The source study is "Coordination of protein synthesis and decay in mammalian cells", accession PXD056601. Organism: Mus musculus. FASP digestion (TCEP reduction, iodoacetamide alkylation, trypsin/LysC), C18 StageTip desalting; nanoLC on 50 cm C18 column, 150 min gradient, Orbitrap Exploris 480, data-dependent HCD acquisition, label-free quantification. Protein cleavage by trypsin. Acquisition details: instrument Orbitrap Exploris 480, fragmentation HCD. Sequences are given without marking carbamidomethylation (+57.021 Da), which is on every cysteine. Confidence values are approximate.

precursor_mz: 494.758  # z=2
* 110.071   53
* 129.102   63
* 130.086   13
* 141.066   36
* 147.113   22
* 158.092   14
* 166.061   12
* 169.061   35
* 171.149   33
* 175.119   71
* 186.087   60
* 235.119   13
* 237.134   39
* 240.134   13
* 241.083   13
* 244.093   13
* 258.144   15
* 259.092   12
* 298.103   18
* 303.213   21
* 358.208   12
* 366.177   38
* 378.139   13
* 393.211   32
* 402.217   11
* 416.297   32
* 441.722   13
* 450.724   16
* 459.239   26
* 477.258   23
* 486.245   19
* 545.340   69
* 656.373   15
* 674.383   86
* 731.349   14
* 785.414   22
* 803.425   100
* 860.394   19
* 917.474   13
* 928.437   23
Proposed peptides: {"ANEEELKR": 0.99}
Formula: C40H69N13O16 | Calculated mass: 987.4985 Da | Backbone bonds with an ion: 7 of 7 | Protein: 26S proteasome non-ATPase regulatory subunit 6 (Psmd6, Q99JI4) | Protein positions: 76-83
Explained peaks:
* 803.43 = y6+
* 674.38 = y5+
* 175.12 = y1+
* 545.34 = y4+
* 186.09 = b2+
* 169.06 = b2-NH3+
* 416.30 = y3+
* 393.21 = y6-H2O++
* 459.24 = y7++
* 785.41 = y6-H2O+
* 303.21 = y2+
* 486.25 = precursor-NH3++
* 298.10 = b3-NH3+
* 450.72 = y7-NH3++
* 656.37 = y5-H2O+
* 158.09 = a2+
* 244.09 = int(NE)
* 917.47 = y7+
* 241.08 = int(EE-H2O)
* 259.09 = int(EE)
* 402.22 = y6++